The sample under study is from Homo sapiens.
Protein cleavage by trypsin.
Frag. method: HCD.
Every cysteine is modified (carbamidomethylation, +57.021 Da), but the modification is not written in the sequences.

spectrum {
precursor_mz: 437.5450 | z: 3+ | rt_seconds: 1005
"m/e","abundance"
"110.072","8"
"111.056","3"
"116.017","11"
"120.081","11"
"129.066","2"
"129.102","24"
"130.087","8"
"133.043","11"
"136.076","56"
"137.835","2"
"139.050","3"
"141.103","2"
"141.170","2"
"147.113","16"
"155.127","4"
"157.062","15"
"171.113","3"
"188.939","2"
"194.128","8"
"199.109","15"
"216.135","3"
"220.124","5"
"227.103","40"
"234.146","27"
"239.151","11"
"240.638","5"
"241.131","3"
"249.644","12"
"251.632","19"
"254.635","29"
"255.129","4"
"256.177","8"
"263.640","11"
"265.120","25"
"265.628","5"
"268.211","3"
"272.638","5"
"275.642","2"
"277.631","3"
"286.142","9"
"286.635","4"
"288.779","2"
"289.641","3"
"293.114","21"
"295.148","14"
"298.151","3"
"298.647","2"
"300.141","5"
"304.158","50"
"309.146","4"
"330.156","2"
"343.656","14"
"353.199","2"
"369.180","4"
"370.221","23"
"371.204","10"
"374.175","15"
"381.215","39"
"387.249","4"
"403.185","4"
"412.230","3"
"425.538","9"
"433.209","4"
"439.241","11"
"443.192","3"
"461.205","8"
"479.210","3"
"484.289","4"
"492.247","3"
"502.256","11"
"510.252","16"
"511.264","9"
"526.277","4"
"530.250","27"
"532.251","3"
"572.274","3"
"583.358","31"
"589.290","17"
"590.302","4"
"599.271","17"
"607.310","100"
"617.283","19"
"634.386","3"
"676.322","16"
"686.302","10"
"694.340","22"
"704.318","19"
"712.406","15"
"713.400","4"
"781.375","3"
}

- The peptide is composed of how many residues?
  Peptide length = 11 residues.

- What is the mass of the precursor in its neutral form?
  The expression (m/z − 1.00728) × 3 evaluates to 1309.613 Da.

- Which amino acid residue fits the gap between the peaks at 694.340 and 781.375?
  Gap: 87.035 | Match: serine (S) | Residue mass: 87.032

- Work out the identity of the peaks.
  * 147.113 = y1
* 234.146 = y2
* 381.215 = y3
* 510.252 = y4
* 607.310 = y5
* 304.158 = y5++
* 694.340 = y6
* 781.375 = y7
* 256.177 = b2
* 370.221 = b3
* 530.250 = b4
* 265.628 = b4++
* 617.283 = b5
* 309.146 = b5++
* 704.318 = b6
* 129.102 = y1-H2O
* 130.087 = y1-NH3
* 216.135 = y2-H2O
* 492.247 = y4-H2O
* 239.151 = b2-NH3
* 599.271 = b5-H2O
* 300.141 = b5-H2O++
* 686.302 = b6-H2O
* 343.656 = b6-H2O++
* 502.256 = a4
* 589.290 = a5
* 676.322 = a6
* 199.109 = int. PE-CO
* 227.103 = int. PE
* 461.205 = int. SPEF
* 120.081 = immonium F
* 133.043 = immonium C(cam)

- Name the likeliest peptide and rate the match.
  VRNCSSPEFSK
Reliability: very high
Runners-up: none found

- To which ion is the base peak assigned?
  At m/z 607.310: y5, corresponding to the last 5 residues (PEFSK), charge 1+.